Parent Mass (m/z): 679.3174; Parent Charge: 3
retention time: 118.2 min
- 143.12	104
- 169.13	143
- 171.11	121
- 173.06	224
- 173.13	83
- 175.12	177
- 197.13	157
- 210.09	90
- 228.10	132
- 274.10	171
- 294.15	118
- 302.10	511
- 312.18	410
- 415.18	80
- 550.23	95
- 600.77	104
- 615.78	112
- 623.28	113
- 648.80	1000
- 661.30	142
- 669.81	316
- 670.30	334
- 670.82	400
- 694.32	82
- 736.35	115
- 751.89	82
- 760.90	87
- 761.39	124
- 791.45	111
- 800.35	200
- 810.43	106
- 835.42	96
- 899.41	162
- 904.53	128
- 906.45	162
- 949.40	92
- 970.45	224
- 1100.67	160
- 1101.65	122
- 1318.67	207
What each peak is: 970.45 -> y8 | 173.06 -> b2 | 800.35 -> y6 | 274.10 -> b3 | 899.41 -> y7 | 294.15 -> y2 | 736.35 -> y6-64 | 835.42 -> y7-64 | 949.40 -> b9-18
Match: DGTPTYNFAVAVDDYLM[+15.9949]K
Confidence in the match: fairly high, 90%
Modifications: oxidation on M17
Chemical formula: C91H134N20O31S
Precursor mass error: +2.9 ppm
Matched intensity: 19%
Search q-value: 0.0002
Precursor neutral mass: 2034.930 Da
Residues the ladder does not order: D1-G2, P4-V10, D13-L16, M17-K18

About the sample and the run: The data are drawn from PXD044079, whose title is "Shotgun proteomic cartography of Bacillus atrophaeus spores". This sample is of Bacillus atrophaeus ATCC 9372 origin. Spore proteins briefly migrated on SDS-PAGE, excised as a single band, trypsin digested, and analysed by LC-MS/MS on a Q Exactive HF. Conditions of this sample: strain: ATCC 9372; material: spores; extract: SDS-PAGE single band, trypsin digest. The digestion used trypsin. Mass spectrometer: Q Exactive HF.